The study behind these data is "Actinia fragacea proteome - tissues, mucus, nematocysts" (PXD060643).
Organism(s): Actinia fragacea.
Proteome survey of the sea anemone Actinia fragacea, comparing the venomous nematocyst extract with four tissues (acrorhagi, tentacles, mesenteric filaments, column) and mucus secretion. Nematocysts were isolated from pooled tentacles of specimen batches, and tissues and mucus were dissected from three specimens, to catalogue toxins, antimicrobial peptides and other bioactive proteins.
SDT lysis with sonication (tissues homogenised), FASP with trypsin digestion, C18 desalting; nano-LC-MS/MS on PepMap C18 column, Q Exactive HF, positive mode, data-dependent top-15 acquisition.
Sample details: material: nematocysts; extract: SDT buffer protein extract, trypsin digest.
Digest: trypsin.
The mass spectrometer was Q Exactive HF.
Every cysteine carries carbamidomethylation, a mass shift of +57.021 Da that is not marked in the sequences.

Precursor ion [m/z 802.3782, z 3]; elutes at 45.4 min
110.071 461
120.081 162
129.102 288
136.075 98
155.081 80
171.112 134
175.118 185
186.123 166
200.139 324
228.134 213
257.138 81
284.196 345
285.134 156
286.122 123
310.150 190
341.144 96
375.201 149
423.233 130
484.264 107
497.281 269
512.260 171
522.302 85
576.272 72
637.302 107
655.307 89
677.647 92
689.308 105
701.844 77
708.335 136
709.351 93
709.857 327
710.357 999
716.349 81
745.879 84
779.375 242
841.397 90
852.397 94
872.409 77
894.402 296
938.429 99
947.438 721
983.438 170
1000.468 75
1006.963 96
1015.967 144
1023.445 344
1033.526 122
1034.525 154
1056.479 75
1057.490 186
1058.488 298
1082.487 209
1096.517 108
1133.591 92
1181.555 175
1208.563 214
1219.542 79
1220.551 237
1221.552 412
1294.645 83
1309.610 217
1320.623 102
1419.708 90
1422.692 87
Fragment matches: y17++ (947.438) | Imm-H (110.071) | y9+ (1023.445) | a2+ (200.139) | y8+ (894.402) | y7+ (779.375) | y12+ (1309.610) | y11+ (1208.563) | b2+ (228.134) | y1+ (175.118) | b4+ (512.260) | b8+ (983.438) | int GK (186.123) | Imm-F (120.081) | int FH (285.134) | b3+ (375.201) | y18++ (1015.967) | y6+ (708.335) | b9+ (1096.517) | y5+ (637.302) | a4+ (484.264) | y17-H2O++ (938.429) | Imm-Y (136.075) | y18-H2O++ (1006.963) | int PDQ (341.144) | b7+ (852.397) | y18+++ (677.647) | y15++ (841.397) | y12++ (655.307) | y13+ (1422.692) | int FH-CO (257.138) | y10++ (576.272)
ID: NLFHPDQMLTGKEDAANNYAR (confident)
Molecular formula: C103H157N31O34S; Calculated monoisotopic mass: 2404.1230 Da; Error: -4.2 ppm; Intensity explained: 50%; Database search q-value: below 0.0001; Order not shown by the fragments: N1-L2, P5-D6, N17-A20
Likely also present: VALVYGQMNEPPGAR/2 at m/z 801.41, with b2+ (171.112) | b3+ (284.196) | y5+ (497.281) | y10+ (1056.479) | y11+ (1219.542)